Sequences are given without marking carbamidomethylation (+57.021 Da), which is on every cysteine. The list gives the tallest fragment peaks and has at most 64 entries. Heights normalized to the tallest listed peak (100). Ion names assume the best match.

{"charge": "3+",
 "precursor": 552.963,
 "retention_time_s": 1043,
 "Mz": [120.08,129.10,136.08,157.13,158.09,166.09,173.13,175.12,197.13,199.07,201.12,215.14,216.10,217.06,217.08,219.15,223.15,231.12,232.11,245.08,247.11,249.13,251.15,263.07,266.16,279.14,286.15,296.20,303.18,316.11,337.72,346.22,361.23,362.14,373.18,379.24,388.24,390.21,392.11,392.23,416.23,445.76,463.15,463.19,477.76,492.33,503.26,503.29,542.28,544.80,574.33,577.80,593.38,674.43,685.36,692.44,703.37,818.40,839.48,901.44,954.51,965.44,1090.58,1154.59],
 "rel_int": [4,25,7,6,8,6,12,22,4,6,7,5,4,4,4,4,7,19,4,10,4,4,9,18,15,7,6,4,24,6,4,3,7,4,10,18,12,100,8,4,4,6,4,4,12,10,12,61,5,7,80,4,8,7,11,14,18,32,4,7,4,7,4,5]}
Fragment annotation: y1 +R at 175.12 | y3 +GA at 303.18 | y4 +S at 390.21 | y5 +I at 503.29 | y6 +A at 574.33 | y7 +E at 703.37 | y8 +D at 818.40 | y9 +M[+15.9949] at 965.44 | b2 +KH at 266.16 | b3 +I at 379.24 | b4 +L at 492.33 | b5 +T at 593.38 | b6 +V at 692.44 | b7 +M[+15.9949] at 839.48 | b8 +D at 954.51 | b8 2+ at 477.76 | b9 2+ +E at 542.28 | b10 +A at 1154.59 | b10 2+ at 577.80 | y1-NH3 at 158.09 | y3-NH3 at 286.15 | y4-NH3 at 373.18 | y7-H2O at 685.36 | y9-CH4SO at 901.44 | b2-NH3 at 249.13 | b3-H2O at 361.23 | b6-H2O at 674.43 | b6-H2O 2+ at 337.72 | int. TV-CO at 173.13 | int. LT-H2O at 197.13 | int. TV at 201.12 | int. LT at 215.14 | int. SGA at 216.10 | int. DE-CO at 217.08 | int. HI-CO at 223.15 | int. DE at 245.08 | int. VM[+15.9949] at 247.11 | int. HI at 251.15 | int. M[+15.9949]D at 263.07 | int. DEA at 316.11 | int. VM[+15.9949]D at 362.14 | int. M[+15.9949]DE at 392.11 | int. M[+15.9949]DEA at 463.15 | int. TVM[+15.9949]D at 463.19
Possible identities:
* KHILTVM[+15.9949]DEAISGAR	99%
Chemical formula: C70H121N21O23S; Share of listed intensity explained: 81%; Backbone bonds with an ion: 12 of 14; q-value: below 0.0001; Protein's organism: Aliivibrio salmonicida

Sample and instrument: Sample origin: Aliivibrio salmonicida LFI1238. Recorded for this sample: strain: LFI1238; medium: minimal medium with 1% beta-chitin as sole carbon source; time: mid-exponential phase. Proteolysis was carried out with trypsin. Setup: Q Exactive, HCD.